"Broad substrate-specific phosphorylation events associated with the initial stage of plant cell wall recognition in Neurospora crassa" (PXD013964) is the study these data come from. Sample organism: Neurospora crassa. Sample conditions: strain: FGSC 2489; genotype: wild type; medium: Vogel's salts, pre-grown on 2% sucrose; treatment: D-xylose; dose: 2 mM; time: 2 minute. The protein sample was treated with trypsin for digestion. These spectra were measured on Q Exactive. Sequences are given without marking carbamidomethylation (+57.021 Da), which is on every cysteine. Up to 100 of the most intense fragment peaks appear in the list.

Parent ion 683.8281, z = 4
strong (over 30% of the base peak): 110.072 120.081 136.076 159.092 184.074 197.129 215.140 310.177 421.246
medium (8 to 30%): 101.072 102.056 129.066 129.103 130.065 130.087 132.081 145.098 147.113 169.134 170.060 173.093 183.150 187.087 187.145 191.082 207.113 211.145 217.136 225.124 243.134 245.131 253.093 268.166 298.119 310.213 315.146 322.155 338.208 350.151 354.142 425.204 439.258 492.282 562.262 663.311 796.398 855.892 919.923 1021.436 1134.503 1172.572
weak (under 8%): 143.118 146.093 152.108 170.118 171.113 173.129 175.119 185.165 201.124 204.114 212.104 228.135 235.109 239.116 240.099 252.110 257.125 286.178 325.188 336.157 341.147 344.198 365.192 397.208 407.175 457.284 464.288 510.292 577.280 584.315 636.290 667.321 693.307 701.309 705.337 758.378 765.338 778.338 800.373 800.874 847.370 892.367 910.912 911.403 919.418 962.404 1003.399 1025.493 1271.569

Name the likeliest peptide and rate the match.
- EILTAYWQQTINHLENDTHDYK - very strong, 99%

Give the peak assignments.
101.07 → imm(Q)
102.06 → a1
110.07 → imm(H)
129.10 → y1-H2O
130.09 → y1-NH3
136.08 → imm(Y)
145.10 → internal TA-CO
147.11 → y1
159.09 → imm(W)
173.09 → internal TA
207.11 → internal AY-CO
215.14 → a2
225.12 → b2-H2O
228.14 → internal IN
235.11 → internal AY
239.12 → internal TH
243.13 → b2
252.11 → internal NH
253.09 → internal HD
257.13 → internal QQ
268.17 → internal LTA-H2O
286.18 → internal LTA
310.18 → y2
315.15 → internal WQ
322.16 → internal YW-CO
336.16 → internal TAY
338.21 → b3-H2O
341.15 → y8^3
350.15 → internal YW
354.14 → internal DTH
365.19 → internal INH
425.20 → y3
439.26 → b4-H2O
510.29 → b5-H2O
562.26 → y4
636.29 → y10^2
663.31 → y5
693.31 → y11^2
778.34 → y6
800.37 → y13^2
800.87 → y13^2 M+1
855.89 → y14-NH3^2
919.42 → y15-H2O^2
919.92 → y15-NH3^2
1021.44 → y8
1134.50 → y9
1271.57 → y10

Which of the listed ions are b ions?
b2.

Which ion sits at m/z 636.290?
The signal at m/z 636.290 is annotated y10^2: the last 10 residues (HLENDTHDYK), charge 2+.

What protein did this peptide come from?
CCAAT-binding transcription factor subunit AAB-1 (aab-1, U9W323), residues 63 to 84.